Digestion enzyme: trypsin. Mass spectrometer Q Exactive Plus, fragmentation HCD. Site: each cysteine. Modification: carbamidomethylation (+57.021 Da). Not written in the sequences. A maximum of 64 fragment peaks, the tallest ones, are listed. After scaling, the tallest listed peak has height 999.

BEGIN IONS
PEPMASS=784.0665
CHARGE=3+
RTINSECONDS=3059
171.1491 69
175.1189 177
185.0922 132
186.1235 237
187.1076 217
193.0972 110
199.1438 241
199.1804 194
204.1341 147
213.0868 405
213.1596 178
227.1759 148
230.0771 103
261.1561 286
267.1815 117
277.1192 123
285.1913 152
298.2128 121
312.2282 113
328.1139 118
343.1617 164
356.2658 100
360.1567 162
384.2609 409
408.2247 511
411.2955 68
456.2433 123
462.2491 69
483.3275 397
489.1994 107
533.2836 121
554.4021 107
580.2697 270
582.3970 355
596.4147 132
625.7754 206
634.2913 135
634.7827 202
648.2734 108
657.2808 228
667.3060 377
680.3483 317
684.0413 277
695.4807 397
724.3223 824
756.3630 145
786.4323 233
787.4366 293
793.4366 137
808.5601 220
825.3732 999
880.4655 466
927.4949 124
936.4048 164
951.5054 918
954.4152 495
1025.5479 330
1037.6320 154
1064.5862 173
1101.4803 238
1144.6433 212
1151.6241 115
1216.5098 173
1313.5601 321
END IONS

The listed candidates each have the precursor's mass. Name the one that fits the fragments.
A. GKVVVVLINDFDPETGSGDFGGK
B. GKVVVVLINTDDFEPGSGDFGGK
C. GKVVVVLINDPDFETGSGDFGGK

GKVVVVLINDPDFETGSGDFGGK, candidate C. Matched b and y fragment ions: 18 for A, 13 for B and 20 for C.

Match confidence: very strong, 99%
Assigned peaks:
204.1341	y_2
261.1561	y_3
408.2247	y_4
580.2697	y_6
667.3060	y_7
724.3223	y_8
825.3732	y_9
954.4152	y_10
1101.4803	y_11
1216.5098	y_12
1313.5601	y_13
657.2808	y_13^2
186.1235	b_2
285.1913	b_3
384.2609	b_4
483.3275	b_5
582.3970	b_6
695.4807	b_7
808.5601	b_8
1037.6320	b_10
187.1076	y_2-17
936.4048	y_10-18
648.2734	y_13-18^2
267.1815	b_3-18
356.2658	a_4
554.4021	a_6
171.1491	internal-VV-28
185.0922	internal-DP-28
199.1438	internal-VV
199.1804	internal-LI-28
213.0868	internal-DP
213.1596	internal-VL
227.1759	internal-LI
230.0771	internal-ND
277.1192	internal-FE
298.2128	internal-VVV
312.2282	internal-VVL
328.1139	internal-DPD
343.1617	internal-IND
360.1567	internal-PDF
411.2955	internal-VVVL
456.2433	internal-LIND
489.1994	internal-PDFE
Another precursor seems to contribute: QHQKGESTSTNSIASIFAWTR (3+), giving y_1 175.1189, y_4 533.2836, y_5 680.3483, y_6 793.4366, y_7 880.4655, y_8 951.5054, y_9 1064.5862, y_10 1151.6241